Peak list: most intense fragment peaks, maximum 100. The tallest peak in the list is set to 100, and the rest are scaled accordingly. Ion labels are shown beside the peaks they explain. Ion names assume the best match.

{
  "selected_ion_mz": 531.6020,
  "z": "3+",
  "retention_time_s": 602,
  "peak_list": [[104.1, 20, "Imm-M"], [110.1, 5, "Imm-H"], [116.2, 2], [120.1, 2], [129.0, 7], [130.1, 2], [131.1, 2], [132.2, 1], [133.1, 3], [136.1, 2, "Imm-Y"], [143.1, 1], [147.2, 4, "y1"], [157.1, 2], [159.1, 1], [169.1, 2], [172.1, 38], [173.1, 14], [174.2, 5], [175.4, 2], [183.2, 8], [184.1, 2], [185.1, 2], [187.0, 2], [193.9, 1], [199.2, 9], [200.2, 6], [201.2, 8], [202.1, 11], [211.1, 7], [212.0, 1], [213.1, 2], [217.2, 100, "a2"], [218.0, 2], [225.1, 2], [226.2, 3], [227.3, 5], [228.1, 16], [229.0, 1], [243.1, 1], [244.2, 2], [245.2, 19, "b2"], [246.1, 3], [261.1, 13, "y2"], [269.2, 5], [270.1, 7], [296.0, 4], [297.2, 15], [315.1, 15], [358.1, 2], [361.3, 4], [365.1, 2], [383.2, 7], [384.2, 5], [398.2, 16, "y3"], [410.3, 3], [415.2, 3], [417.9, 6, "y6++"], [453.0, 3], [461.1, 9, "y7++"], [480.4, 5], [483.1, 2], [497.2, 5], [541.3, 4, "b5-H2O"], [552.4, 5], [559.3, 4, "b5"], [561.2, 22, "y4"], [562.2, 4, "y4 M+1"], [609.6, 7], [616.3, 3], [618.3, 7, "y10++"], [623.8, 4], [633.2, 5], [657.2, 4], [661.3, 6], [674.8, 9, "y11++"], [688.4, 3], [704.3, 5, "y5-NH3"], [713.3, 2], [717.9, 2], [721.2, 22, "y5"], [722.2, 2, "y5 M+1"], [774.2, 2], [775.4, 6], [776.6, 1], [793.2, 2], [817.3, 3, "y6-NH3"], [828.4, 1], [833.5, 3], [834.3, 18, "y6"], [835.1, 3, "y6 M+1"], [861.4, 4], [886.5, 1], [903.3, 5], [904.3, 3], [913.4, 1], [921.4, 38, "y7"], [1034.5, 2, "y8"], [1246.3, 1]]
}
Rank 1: MILNSLSLC[Carbamidomethyl]YHNK
Confidence: near certain
PTMs: carbamidomethylation on C9; Molecular formula: C69H113N19O20S2; Precursor mass error: -0.6 ppm; Explained intensity: 50%; Bond coverage: 10 of 12; Precursor neutral mass: 1591.784 Da; Order taken from the database: M1-I2, N4-S5

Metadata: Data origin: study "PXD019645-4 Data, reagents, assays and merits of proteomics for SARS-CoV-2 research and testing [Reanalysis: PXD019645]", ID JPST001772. Protein digestion was performed with trypsin. MS instrument: Orbitrap Fusion Lumos. Expect fragment mass errors of up to 0.5 m/z.